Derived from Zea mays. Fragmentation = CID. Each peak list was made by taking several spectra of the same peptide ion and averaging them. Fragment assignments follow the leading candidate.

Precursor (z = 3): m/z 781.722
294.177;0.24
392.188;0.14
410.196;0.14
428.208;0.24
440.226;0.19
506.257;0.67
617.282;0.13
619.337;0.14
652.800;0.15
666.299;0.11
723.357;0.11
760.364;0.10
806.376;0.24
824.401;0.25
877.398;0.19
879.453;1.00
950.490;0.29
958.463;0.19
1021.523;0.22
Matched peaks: {"294.177": "y(2) +FK", "506.257": "y(4) +PD", "619.337": "y(5) +I", "879.453": "y(7) +PY", "440.226": "y(7)++", "950.490": "y(8) +A", "1021.523": "y(9) +A", "760.364": "y(15)++", "958.463": "y(19)++", "428.208": "b(5)", "723.357": "b(8) +PPT", "824.401": "b(9) +T", "410.196": "b(5)-H2O"}
Top candidate: ASTPAPPTTPGDASAAAPYIPDFK (prob. 90%)
Modifications: none; Theoretical neutral mass: 2342.1430 Da; Residues the ladder does not order: A1-A5, P6-T8, P10-A15, P18-Y19, P21-D22, F23-K24